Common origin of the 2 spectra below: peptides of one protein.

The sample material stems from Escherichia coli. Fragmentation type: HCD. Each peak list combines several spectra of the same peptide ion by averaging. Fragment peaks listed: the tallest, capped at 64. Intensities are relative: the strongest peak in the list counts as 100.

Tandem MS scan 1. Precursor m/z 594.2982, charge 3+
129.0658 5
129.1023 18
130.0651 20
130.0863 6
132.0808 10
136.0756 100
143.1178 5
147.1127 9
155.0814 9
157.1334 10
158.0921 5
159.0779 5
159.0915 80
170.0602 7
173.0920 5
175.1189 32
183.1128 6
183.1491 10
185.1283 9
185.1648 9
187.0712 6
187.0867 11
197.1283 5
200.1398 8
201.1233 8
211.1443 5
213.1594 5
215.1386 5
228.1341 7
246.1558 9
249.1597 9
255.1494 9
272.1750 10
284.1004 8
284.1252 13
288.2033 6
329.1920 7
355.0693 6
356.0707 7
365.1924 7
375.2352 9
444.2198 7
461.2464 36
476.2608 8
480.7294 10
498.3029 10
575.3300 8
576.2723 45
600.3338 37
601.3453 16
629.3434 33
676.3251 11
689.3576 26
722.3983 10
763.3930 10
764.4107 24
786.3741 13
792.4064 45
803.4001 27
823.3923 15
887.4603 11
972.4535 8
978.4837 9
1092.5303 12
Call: VRELMYWNLDNTAR
Assignment confidence: firm
Lower-ranked matches: -
Fragment assignments:
ion	m/z
imm Y	136.0756
TA-H2O internal	155.0814
y1-NH3	158.0921
imm W	159.0915
TA internal	173.0920
y1	175.1189
NL-CO internal	200.1398
NL internal	228.1341
y2	246.1558
y3-H2O	329.1920
y4-NH3	444.2198
y4	461.2464
b4	498.3029
y5	576.2723
a5	601.3453
b5	629.3434
y6	689.3576
a6	764.4107
y7-NH3	786.3741
b6	792.4064
y7	803.4001
y8-NH3	972.4535
b7	978.4837
b8	1092.5303

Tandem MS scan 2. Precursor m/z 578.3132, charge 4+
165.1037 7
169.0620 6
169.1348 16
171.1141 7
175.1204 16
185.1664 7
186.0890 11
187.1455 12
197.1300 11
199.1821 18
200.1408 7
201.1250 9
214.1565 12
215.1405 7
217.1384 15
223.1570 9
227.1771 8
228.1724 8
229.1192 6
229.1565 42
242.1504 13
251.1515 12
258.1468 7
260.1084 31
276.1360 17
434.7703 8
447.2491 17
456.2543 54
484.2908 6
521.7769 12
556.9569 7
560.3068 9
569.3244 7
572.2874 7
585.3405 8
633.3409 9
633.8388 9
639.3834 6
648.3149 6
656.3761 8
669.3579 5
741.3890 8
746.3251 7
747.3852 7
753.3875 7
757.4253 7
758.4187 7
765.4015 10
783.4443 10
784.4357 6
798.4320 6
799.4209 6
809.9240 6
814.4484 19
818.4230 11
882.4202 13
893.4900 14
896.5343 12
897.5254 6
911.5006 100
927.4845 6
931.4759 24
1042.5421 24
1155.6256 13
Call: VKSPVGASGLMQIMPGTATHTVK
Assignment confidence: firm
Lower-ranked matches: -
Fragment assignments:
ion	m/z
PV-CO internal	169.1348
GL internal	171.1141
PV internal	197.1300
TV internal	201.1250
QI-CO internal	214.1565
b2	228.1724
y2-NH3	229.1565
QI internal	242.1504
SGL internal	258.1468
MQ internal	260.1084
y9-H2O++	447.2491
y9++	456.2543
y4	484.2908
y10++	521.7769
y5	585.3405
y12-H2O++	633.3409
y12-NH3++	633.8388
b7	639.3834
y6	656.3761
y7	757.4253
b9	783.4443
b9 M+1	784.4357
y8	814.4484
y9-H2O	893.4900
b10	896.5343
b10 M+1	897.5254
y9	911.5006
y10	1042.5421
b12	1155.6256

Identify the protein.
Soluble lytic murein transglycosylase (slt, P0AGC3).

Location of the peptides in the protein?
VRELMYWNLDNTAR (415-428), VKSPVGASGLMQIMPGTATHTVK (512-534).

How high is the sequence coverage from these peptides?
That is 37 of 645 residues, so 6%.